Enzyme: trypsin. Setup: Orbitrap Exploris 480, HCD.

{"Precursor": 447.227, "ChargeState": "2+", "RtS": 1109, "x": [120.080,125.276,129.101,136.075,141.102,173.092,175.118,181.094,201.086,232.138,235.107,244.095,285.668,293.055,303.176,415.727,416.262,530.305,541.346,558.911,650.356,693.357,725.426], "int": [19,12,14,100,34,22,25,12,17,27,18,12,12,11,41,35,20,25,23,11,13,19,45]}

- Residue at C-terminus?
  R, arginine.

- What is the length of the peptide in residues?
  A total of 8 residues.

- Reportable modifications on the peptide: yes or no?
  The answer is no.

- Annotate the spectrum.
  175.118 -> y1 +R; 232.138 -> y2 +G; 303.176 -> y3 +A; 416.262 -> y4 +I; 530.305 -> y5 +N; 693.357 -> y6 +Y; 201.086 -> b2 +EA; 173.092 -> a2; 235.107 -> int(AY); 136.075 -> imm Y

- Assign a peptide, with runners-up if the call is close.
  EAYNIAGR
Certainty: secure

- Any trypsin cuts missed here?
  No site was missed.